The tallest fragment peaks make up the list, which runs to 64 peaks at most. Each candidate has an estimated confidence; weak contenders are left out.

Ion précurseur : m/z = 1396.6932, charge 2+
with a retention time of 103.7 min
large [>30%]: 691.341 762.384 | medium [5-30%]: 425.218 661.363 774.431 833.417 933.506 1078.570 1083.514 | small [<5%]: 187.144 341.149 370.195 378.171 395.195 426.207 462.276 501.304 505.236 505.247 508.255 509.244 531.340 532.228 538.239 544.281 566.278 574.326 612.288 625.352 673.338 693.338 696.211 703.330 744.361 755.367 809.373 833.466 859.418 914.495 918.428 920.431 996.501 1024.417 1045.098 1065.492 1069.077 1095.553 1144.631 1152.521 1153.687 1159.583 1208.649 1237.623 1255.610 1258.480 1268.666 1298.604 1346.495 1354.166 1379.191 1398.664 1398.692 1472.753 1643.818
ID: VEAVYVLGTYLWTDVYSAAPAGAQTF (confidence 0.90)
Modified residues: none
Monoisotopic mass: 2791.3745 Da
Share of listed intensity explained: 62%
Backbone bonds with an ion: 11 of 25
Residues the ladder does not order: V1-V6, G8-Y10, T13-V15, P20-A23, Q24-F26
Explained peaks: 378.171 is y_3-NH3, 395.195 is y_3, 425.218 is internal-PAGAQ, 505.236 is y_5-H2O, 544.281 is b_5-H2O, 661.363 is b_6, 673.338 is y_7-H2O, 691.341 is y_7, 744.361 is y_8-H2O, 762.384 is y_8, 774.431 is b_7, 833.417 is y_9, 914.495 is b_9-H2O, 920.431 is y_10, 1065.492 is y_11-H2O, 1083.514 is y_11, 1095.553 is b_10, 1208.649 is b_11, 1398.664 is y_14

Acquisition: The sample was taken from Homo sapiens. Experimental condition: material: cerebral cortex; clinical group: chronic traumatic encephalopathy; extract: sarkosyl-insoluble fraction. Proteins were subjected to digestion with trypsin. These spectra were measured on timsTOF Pro.